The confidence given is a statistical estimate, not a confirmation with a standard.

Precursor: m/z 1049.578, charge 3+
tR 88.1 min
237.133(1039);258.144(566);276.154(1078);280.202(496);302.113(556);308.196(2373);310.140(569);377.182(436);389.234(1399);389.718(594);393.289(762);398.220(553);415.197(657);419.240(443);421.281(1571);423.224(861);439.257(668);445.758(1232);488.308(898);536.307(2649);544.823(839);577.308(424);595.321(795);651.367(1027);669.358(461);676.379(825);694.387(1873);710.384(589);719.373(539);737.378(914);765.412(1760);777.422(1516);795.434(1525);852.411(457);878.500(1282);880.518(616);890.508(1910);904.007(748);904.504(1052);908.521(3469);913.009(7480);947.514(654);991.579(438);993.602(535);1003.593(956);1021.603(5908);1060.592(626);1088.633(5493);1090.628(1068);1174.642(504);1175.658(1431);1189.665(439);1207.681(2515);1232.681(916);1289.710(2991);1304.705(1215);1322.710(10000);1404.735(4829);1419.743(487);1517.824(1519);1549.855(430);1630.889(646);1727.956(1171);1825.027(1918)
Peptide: HVSLGTVTLLWDPPLIDGGSPIINYVIEK
Conf.: 0.99
Chemical formula: C147H232N34O42
Matched intensity: 92%
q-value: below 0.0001
Protein match: Titin (Ttn, A2ASS6)
Protein's organism: Mus musculus
Measured neutral mass: 3145.712 Da
Stretches of unproven order: H1-V2, S3-T6, E28-K29
Assignments: 237.133 -> b2 | 258.144 -> y2-H2O | 276.154 -> y2 | 302.113 -> int(WD) | 308.196 -> int(PPL) | 310.140 -> int(DPP) | 377.182 -> int(NYV) | 389.234 -> y3 | 398.220 -> b8 2+ | 415.197 -> int(LWD) | 419.240 -> b4-H2O | 421.281 -> int(PPLI) | 423.224 -> int(DPPL) | 439.257 -> int(PLID) | 445.758 -> b9-H2O 2+ | 488.308 -> y4 | 536.307 -> y9-NH3 2+ | 544.823 -> y9 2+ | 577.308 -> b6-H2O | 595.321 -> b6 | 651.367 -> y5 | 676.379 -> b7-H2O | 694.387 -> b7 | 710.384 -> b13 2+ | 765.412 -> y6 | 777.422 -> b8-H2O | 795.434 -> b8 | 878.500 -> y7 | 880.518 -> a9 | 890.508 -> b9-H2O | 904.007 -> y17-H2O 2+ | 904.504 -> y17-NH3 2+ | 908.521 -> b9 | 913.009 -> y17 2+ | 991.579 -> y8 | 993.602 -> a10 | 1003.593 -> b10-H2O | 1021.603 -> b10 | 1088.633 -> y9 | 1175.658 -> y10 | 1189.665 -> b11-H2O | 1207.681 -> b11 | 1232.681 -> y11 | 1289.710 -> y12 | 1304.705 -> b12-H2O | 1322.710 -> b12 | 1404.735 -> y13 | 1419.743 -> b13 | 1517.824 -> y14 | 1630.889 -> y15 | 1727.956 -> y16 | 1825.027 -> y17

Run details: Sample organism: Mus musculus. The proteins underwent trypsin digestion. Run on Q Exactive HF, fragmented with HCD.